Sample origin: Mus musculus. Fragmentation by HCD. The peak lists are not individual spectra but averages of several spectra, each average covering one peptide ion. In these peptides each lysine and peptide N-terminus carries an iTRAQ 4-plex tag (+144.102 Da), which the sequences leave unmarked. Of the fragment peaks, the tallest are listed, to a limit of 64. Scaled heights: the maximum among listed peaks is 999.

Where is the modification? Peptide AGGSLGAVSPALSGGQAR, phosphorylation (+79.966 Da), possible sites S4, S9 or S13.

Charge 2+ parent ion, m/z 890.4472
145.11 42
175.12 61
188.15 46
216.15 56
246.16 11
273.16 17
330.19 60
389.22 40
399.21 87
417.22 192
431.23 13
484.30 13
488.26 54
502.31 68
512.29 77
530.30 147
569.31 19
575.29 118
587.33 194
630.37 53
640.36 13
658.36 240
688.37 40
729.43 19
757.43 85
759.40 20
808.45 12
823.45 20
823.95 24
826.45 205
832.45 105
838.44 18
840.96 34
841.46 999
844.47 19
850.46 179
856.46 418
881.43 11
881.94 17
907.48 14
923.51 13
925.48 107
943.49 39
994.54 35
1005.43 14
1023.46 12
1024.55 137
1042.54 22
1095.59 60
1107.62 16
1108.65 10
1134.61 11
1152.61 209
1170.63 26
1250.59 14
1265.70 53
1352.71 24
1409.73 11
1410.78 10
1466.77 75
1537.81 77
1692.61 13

The modification sits at S9, so the peptide is AGGSLGAVS[Phospho]PALSGGQAR. With the modification on S9 there is a fit to y6 at 575.29, y7 at 688.37 and y9 at 856.46; with it on S13 there is not. Evidence: b4 at 417.22, b6 at 587.33 and b7 at 658.36. Fits S9. Does not fit S4.

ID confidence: very strong
Peak assignments: prec-H3PO4^2 841.46; y9 856.46; b7 658.36; y13-H3PO4 1152.61; b9-H3PO4 826.45; b6 587.33; b4 417.22; b5 530.30; y11-H3PO4 1024.55; y6 575.29; y10-H3PO4 925.48; b4-H2O 399.21; b8 757.43; b5-H2O 512.29; y17-H3PO4 1466.77; a5 502.31; y1 175.12; b3 330.19; y12-H3PO4 1095.59; b1 216.15; y5 488.26; a7 630.37; y14-H3PO4 1265.70; a1 188.15; tag ion 145.11; y7 688.37; a4 389.22; b11-H3PO4 994.54; y8 759.40; b6-H2O 569.31; a8 729.43; y9-H2O 838.44; b2 273.16; prec-H2O^2 iso1 881.94; b12-H3PO4 1107.62; y13 1250.59; b7-H2O 640.36; y4 431.23; b10-H3PO4 923.51; y10 1023.46; y2 246.16; y16-H3PO4 1409.73; prec-H2O^2 881.43